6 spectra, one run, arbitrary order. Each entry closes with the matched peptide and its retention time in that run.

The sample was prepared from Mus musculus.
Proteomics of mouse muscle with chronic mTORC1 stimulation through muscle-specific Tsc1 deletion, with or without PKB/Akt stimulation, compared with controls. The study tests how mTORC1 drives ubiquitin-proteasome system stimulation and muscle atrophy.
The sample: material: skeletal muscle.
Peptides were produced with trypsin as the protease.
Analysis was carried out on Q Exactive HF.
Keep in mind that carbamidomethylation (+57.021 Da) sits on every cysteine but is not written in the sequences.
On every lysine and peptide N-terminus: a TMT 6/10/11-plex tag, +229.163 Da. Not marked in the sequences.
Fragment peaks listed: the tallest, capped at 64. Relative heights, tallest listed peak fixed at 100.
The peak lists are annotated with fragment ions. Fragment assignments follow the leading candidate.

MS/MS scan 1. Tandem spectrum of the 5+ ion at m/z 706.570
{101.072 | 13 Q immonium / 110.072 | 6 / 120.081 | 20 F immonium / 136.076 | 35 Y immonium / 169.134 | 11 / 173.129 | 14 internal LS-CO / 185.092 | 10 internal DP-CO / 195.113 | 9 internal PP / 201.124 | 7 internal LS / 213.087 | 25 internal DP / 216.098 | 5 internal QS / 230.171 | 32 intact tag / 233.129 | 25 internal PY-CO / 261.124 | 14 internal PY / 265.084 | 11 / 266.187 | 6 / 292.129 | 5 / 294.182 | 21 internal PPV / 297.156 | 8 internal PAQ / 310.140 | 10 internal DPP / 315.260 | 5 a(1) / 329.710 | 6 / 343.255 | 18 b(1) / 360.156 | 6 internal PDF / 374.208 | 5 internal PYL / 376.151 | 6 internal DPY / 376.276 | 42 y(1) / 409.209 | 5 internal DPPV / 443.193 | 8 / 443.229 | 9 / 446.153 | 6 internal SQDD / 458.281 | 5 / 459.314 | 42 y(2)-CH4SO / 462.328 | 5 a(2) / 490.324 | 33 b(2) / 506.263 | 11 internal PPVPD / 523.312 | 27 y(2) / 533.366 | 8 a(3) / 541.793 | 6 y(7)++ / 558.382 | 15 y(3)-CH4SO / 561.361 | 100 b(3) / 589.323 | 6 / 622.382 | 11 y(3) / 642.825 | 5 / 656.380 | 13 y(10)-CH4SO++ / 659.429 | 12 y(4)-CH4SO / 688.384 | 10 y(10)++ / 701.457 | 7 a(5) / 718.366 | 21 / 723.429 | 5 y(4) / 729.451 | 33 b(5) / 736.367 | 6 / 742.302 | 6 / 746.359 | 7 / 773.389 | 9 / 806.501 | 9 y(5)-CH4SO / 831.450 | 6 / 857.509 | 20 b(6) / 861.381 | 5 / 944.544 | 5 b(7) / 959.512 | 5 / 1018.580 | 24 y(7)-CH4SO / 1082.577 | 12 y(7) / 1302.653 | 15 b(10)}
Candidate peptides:
1. LFAPAQSQDDPYLSIYDPPVPDFTVM(ox)K: 99%
Probably mixed in: DLMELQALIDSHFEAR [z=3] - 458.28 is b(2), 589.32 is b(3), 718.37 is b(4), 746.36 is y(6), 831.45 is b(5), 861.38 is y(7), 959.51 is b(6)
tR = 91.5 min

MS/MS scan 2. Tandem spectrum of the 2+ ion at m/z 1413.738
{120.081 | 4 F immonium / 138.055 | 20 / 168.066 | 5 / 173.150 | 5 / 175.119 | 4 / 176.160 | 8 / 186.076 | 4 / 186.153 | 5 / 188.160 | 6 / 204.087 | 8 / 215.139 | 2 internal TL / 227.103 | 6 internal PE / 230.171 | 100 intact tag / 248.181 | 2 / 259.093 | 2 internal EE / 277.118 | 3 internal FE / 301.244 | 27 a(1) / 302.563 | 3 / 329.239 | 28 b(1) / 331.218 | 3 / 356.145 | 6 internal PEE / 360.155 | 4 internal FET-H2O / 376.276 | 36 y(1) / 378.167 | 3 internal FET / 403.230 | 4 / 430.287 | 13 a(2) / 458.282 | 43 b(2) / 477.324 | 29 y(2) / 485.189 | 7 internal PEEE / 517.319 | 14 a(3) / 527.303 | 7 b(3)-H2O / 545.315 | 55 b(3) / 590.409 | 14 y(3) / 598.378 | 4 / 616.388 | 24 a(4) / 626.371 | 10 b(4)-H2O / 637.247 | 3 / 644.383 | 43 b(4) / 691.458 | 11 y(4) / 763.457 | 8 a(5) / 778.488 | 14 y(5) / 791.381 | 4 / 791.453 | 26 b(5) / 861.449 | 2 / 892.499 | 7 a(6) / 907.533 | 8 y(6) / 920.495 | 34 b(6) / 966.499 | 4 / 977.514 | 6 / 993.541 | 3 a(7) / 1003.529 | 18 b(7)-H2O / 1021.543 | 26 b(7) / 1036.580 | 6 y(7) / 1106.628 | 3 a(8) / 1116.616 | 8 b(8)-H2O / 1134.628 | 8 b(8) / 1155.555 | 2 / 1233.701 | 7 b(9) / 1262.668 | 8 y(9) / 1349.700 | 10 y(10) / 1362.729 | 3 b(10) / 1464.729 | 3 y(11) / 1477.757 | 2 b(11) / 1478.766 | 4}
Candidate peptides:
1. VESVFETLVEDSPEEESTLTK: 99%
tR = 90.2 min

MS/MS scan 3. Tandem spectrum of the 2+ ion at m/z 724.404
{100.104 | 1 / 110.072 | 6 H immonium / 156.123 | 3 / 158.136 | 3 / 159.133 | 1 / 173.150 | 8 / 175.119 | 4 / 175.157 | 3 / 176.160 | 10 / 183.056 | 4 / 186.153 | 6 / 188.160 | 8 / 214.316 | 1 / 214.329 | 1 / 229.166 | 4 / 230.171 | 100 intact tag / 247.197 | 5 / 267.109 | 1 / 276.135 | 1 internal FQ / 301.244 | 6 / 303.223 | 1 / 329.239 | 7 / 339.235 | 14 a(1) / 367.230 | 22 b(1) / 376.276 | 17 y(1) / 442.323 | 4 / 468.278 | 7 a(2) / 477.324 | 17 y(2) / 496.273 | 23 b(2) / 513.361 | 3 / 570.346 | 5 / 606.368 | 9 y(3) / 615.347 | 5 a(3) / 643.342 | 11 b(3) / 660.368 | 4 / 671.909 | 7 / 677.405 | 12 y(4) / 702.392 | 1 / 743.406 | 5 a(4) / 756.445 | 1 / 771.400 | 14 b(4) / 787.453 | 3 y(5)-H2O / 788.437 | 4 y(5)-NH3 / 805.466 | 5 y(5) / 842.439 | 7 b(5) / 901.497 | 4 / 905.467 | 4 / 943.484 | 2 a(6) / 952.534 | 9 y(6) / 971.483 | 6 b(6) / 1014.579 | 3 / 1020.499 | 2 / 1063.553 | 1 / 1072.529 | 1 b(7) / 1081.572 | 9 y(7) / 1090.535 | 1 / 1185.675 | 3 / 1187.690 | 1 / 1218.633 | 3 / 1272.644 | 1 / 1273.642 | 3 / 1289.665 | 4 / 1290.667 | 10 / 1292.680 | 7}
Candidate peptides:
1. HEFQAETK: 99%
tR = 23.5 min

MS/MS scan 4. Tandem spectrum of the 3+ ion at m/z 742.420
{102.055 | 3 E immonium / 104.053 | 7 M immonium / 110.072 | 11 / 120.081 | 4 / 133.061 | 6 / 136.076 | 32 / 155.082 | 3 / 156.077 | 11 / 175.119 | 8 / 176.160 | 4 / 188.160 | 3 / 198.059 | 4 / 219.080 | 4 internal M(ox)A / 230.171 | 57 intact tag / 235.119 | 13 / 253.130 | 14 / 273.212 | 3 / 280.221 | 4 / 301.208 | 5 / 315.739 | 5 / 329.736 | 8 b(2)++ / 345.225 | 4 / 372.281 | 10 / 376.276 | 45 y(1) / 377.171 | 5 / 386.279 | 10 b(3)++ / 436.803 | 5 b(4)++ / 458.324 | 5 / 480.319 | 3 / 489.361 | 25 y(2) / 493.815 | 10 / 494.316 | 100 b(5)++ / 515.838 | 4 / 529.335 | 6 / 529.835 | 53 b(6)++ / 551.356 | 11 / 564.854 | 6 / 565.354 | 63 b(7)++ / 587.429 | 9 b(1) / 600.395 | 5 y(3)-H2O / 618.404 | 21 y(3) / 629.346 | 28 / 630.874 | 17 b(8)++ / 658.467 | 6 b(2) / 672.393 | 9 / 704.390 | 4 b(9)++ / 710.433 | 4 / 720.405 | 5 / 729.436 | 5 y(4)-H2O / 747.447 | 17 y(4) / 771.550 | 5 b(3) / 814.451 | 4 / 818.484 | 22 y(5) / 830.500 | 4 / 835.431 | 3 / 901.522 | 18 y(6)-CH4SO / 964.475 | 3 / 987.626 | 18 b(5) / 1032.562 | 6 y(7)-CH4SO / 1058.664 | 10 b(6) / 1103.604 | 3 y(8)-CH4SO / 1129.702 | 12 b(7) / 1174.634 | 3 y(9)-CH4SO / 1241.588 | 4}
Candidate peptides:
1. KAITDAAMM(ox)AEELK: 85%
2. other: 15%
tR = 57.4 min

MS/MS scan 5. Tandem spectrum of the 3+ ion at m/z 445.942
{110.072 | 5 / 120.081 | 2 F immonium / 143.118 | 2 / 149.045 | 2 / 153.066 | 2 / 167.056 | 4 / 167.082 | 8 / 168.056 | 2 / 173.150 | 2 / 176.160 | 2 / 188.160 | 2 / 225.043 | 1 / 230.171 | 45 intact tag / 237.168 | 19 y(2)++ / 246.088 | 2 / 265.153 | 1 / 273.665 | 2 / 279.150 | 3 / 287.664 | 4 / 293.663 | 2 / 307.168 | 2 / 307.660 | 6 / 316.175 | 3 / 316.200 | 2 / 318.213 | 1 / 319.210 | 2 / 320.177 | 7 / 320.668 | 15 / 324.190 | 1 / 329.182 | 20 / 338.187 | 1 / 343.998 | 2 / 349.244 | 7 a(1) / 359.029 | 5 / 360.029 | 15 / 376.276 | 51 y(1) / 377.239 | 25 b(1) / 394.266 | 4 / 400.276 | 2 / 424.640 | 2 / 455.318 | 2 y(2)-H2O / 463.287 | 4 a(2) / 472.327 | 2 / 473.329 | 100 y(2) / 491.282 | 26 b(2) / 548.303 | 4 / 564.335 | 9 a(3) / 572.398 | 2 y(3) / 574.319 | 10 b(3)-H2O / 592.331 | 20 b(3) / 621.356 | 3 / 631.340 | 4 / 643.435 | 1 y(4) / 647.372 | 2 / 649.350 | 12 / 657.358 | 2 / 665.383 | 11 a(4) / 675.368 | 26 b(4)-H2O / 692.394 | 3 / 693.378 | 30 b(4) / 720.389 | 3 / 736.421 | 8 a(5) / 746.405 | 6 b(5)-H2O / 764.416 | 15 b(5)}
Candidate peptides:
1. FNTTAVPK: 99%
tR = 48.3 min

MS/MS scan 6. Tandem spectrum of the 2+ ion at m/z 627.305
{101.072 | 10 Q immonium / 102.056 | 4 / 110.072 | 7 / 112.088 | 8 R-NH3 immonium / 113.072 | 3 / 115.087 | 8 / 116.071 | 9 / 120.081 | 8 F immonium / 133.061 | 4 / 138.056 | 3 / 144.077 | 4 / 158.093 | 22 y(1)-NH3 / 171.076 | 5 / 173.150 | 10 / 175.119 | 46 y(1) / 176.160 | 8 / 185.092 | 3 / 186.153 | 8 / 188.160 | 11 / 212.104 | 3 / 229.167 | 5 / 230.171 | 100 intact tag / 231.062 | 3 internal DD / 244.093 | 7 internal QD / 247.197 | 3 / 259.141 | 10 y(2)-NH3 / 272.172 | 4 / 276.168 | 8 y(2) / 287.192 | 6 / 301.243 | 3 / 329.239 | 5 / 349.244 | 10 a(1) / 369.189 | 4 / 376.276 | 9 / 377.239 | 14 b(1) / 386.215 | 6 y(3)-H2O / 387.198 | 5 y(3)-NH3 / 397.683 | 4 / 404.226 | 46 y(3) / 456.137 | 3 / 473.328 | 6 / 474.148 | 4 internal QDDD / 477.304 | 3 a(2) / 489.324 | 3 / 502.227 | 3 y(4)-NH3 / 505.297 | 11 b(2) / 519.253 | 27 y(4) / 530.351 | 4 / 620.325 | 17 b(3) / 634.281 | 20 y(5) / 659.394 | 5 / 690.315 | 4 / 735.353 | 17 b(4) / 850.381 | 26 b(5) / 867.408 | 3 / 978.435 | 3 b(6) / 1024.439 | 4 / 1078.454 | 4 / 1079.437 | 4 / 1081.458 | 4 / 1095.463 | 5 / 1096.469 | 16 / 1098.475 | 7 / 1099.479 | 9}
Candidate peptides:
1. FQDDDQTR: 99%
tR = 24.5 min